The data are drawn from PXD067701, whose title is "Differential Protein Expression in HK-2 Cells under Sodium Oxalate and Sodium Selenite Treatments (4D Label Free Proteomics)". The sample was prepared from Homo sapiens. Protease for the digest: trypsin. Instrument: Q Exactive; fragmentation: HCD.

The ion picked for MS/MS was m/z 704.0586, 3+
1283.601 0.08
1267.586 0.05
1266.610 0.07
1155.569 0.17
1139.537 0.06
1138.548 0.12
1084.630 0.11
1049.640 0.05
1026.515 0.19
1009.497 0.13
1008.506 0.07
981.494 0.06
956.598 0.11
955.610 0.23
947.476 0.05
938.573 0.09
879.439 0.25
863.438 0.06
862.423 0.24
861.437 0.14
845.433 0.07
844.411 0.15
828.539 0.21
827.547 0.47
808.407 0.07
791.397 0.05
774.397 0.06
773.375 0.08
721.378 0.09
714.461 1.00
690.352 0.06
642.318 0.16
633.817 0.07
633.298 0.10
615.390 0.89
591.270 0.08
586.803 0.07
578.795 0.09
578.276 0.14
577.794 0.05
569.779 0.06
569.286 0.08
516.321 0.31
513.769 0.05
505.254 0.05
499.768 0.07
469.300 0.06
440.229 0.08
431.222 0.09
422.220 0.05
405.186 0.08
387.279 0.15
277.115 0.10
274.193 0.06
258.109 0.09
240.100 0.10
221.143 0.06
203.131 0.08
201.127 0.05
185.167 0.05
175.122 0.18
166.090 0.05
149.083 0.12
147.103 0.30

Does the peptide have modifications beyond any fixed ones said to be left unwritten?
No.

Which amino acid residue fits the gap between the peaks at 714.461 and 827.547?
The peaks are 113.086 apart, matching leucine or isoleucine (L/I) with residue mass 113.084.

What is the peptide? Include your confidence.
  QGGVHELSAFEQLVVELVR [99%]

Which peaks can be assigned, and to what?
175.122: y(1)+, 201.127: int(LS), 274.193: y(2)+, 387.279: y(3)+, 405.186: int(FEQ), 431.222: b(9)-H2O++, 440.229: b(9)++, 469.300: y(8)-H2O++, 505.254: b(10)-NH3++, 513.769: b(10)++, 516.321: y(4)+, 569.286: b(11)-H2O++, 569.779: b(11)-NH3++, 578.276: b(11)++, 591.270: b(6)-NH3+, 615.390: y(5)+, 633.298: b(12)-H2O++, 642.318: b(12)++, 690.352: b(13)-NH3++, 714.461: y(6)+, 721.378: b(7)+, 808.407: b(8)+, 827.547: y(7)+, 861.437: b(9)-H2O+, 862.423: b(9)-NH3+, 879.439: b(9)+, 938.573: y(8)-NH3+, 955.610: y(8)+, 1008.506: b(10)-H2O+, 1009.497: b(10)-NH3+, 1026.515: b(10)+, 1138.548: b(11)-NH3+, 1155.569: b(11)+, 1266.610: b(12)-NH3+, 1283.601: b(12)+

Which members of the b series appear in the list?
b7, b8, b9, b10, b11 and b12.